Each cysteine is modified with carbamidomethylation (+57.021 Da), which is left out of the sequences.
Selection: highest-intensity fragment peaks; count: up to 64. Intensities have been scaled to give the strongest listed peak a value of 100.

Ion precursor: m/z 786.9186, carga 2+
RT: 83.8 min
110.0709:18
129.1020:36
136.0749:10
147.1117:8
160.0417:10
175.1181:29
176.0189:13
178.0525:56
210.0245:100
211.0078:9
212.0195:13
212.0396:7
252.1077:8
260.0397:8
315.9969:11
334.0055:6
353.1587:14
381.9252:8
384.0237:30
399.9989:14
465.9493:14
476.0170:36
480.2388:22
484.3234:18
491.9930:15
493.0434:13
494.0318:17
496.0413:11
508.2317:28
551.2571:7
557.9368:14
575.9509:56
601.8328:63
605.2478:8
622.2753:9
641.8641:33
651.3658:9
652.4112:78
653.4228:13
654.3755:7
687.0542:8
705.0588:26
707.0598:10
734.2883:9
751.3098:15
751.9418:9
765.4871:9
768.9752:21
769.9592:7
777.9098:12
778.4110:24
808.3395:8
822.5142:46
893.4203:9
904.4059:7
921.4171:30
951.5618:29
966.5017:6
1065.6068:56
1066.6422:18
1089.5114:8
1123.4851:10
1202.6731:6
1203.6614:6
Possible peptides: no reliable match

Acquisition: Organisms in this study: Homo sapiens and Mus musculus. Proteins were digested with trypsin. Measurements were performed with Q Exactive as the instrument.